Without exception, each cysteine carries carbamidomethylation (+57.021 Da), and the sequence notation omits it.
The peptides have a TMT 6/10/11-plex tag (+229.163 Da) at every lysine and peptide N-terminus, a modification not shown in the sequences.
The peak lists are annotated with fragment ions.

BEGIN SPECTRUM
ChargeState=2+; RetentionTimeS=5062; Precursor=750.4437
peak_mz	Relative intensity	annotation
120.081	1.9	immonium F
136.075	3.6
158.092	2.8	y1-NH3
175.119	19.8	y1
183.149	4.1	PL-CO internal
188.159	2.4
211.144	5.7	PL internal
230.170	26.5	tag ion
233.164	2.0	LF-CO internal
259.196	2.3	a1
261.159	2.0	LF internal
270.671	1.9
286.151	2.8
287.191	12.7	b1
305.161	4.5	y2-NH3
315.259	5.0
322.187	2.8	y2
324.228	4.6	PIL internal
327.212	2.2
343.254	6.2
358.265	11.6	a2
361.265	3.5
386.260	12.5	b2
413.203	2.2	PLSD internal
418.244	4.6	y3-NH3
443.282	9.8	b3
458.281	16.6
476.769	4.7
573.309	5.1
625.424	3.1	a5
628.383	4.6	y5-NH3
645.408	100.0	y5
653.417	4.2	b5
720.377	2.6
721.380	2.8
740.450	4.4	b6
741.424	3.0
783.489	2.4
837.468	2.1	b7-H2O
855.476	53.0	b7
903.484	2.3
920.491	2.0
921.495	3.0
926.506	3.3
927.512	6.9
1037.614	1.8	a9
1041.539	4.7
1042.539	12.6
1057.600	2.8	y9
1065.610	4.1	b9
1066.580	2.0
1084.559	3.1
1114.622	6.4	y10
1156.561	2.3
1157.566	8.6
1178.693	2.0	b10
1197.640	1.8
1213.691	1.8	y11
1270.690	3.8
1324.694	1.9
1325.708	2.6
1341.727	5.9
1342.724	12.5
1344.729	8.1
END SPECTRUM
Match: GVGPLSDPILFR
Match confidence: firm
PTMs: only the fixed ones
Theoretical neutral mass: 1498.8711 Da
Intensity explained: 68%
Bond coverage: 9 of 11
Neutral mass: 1498.873 Da
Order not shown by the fragments: P4-L5, P8-I9

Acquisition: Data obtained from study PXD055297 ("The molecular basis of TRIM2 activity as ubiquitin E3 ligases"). The study covers Homo sapiens and Mus musculus. Sample conditions: method: TMT isobaric labelling, high pH reversed-phase fractionation, nanoLC-MS/MS DDA; fraction: fraction 3. The peptides result from digestion with trypsin. Fragmentation method: HCD.